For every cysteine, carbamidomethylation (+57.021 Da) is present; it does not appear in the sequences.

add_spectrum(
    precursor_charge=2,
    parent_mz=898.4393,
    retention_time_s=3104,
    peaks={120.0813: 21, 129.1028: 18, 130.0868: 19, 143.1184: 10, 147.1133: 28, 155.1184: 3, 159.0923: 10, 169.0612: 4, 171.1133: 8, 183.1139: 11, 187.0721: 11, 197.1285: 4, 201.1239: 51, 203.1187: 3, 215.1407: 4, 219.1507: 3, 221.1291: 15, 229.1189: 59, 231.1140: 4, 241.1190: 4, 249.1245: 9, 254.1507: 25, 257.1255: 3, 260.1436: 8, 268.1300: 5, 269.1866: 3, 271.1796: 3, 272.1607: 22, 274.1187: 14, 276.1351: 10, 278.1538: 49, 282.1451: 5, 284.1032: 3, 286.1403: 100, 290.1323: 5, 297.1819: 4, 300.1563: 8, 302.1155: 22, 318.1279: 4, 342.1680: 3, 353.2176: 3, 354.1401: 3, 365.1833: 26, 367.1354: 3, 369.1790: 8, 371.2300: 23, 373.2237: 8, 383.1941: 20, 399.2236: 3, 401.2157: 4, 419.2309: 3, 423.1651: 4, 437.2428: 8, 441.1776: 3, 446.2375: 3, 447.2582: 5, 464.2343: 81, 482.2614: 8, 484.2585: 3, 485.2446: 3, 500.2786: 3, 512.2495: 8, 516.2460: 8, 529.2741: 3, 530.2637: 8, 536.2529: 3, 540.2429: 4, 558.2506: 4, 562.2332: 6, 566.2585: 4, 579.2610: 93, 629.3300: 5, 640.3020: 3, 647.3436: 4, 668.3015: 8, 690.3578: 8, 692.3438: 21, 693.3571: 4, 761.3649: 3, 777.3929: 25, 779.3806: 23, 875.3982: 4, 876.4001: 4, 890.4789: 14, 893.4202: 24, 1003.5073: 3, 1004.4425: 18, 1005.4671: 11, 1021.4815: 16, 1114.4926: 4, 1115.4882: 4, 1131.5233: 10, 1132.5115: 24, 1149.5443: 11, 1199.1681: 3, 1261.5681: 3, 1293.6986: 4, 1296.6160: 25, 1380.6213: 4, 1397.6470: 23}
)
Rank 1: VEGLTFQQNSLN(+0.98)WMK
Match confidence: secure
Chemical formula: C80H122N20O25S | Protein: Angiotensinogen (AGT, P01019) | Residues whose order the peaks leave open: V1-E2
Assigned peaks: 286.1403 [b3] | 579.2610 [y4] | 464.2343 [y3] | 229.1189 [b2] | 201.1239 [a2] | 278.1538 [y2] | 147.1133 [y1] | 1296.6160 [y10] | 254.1507 [internal GLT-18] | 1132.5115 [y9-17] | 893.4202 [y7] | 371.2300 [a4] | 779.3806 [y6] | 1397.6470 [y11] | 302.1155 [internal N(+0.98)W] | 272.1607 [internal GLT] | 120.0813 [imm(F)] | 692.3438 [y5] | 130.0868 [y1-17] | 1004.4425 [y8-17] | 129.1028 [y1-18] | 1021.4815 [y8] | 221.1291 [internal TF-28] | 274.1187 [internal N(+0.98)W-28] | 187.0721 [internal EG] | 1149.5443 [y9] | 143.1184 [internal GL-28] | 276.1351 [internal FQ] | 1131.5233 [y9-18] | 159.0923 [imm(W)] | 249.1245 [internal TF] | 300.1563 [internal EGL] | 482.2614 [b5-18] | 260.1436 [y2-18] | 171.1133 [internal GL] | 562.2332 [y4-17] | 629.3300 [b6-18] | 268.1300 [b3-18] | 282.1451 [internal EGL-18] | 290.1323 [internal WM-28] | 647.3436 [b6] | 169.0612 [internal EG-18] | 318.1279 [internal WM] | 197.1285 [internal LT-18] | 876.4001 [y7-17] | 1380.6213 [y11-17] | 231.1140 [internal TF-18] | 215.1407 [internal LT] | 399.2236 [b4] | 257.1255 [internal QQ] | 500.2786 [b5] | 640.3020 [y10-17^2+] | 761.3649 [y6-18] | 419.2309 [internal GLTF]

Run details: Source species: Homo sapiens. The sample was digested using trypsin. Fragmentation = HCD.